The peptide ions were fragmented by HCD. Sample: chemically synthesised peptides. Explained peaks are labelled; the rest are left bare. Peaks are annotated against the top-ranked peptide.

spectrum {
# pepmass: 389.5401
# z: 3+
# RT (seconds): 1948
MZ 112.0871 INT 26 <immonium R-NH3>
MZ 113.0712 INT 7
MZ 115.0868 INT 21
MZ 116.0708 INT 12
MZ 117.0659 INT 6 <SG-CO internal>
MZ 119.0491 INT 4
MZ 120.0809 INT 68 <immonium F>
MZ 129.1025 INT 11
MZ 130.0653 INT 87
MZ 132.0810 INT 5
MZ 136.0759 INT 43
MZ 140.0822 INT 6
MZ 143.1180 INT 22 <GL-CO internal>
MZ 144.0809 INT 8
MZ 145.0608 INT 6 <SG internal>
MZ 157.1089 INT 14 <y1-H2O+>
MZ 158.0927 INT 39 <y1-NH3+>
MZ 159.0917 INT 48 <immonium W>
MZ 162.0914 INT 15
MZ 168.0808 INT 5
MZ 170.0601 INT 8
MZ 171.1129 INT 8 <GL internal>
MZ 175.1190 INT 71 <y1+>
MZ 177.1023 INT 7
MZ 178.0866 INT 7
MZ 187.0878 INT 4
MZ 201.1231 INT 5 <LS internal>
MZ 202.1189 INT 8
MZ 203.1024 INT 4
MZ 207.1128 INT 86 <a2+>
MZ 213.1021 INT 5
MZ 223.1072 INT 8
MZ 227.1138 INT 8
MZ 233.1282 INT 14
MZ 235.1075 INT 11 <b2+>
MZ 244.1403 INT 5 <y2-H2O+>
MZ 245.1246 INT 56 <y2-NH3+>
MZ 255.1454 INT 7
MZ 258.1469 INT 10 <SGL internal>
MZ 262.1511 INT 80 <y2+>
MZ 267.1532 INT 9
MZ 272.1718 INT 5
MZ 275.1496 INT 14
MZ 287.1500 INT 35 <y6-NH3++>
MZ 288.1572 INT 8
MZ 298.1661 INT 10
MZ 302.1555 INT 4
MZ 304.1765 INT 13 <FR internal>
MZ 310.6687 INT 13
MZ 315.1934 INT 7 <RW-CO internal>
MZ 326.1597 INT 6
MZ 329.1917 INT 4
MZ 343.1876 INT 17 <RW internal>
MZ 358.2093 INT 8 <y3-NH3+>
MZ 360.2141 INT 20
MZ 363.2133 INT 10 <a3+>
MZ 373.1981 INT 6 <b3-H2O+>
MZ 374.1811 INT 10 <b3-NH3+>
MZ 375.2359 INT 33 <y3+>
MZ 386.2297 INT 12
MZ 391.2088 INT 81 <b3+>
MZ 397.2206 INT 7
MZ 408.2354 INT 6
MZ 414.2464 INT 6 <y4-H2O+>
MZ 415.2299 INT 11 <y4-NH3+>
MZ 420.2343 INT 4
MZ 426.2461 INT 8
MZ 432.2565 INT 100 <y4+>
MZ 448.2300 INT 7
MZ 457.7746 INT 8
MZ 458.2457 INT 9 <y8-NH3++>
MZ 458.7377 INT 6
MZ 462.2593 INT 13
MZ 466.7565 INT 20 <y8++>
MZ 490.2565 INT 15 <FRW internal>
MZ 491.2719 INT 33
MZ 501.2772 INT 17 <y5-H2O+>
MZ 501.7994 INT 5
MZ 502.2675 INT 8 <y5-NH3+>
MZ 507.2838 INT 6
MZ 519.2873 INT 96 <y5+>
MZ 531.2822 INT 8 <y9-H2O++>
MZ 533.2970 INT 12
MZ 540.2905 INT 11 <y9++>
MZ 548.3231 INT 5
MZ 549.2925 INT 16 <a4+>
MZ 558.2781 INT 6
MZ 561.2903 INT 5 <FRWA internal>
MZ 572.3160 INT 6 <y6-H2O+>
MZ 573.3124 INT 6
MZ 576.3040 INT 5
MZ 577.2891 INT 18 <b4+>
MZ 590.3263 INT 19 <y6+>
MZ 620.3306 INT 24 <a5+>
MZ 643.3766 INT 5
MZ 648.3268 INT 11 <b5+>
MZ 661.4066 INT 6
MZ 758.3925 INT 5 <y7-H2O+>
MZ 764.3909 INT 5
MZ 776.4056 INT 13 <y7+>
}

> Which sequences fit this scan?
SFRWASGLSR
Match confidence: secure, 99%
Alternative assignments: none

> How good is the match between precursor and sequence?
Expected m/z 389.5404; deviation -0.7 ppm.

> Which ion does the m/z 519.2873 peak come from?
The ion y5+ accounts for m/z 519.2873: the last 5 residues (SGLSR), charge 1+.

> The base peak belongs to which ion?
Assignment for m/z 432.2565: y4+, i.e. the last 4 residues (GLSR), charge 1+.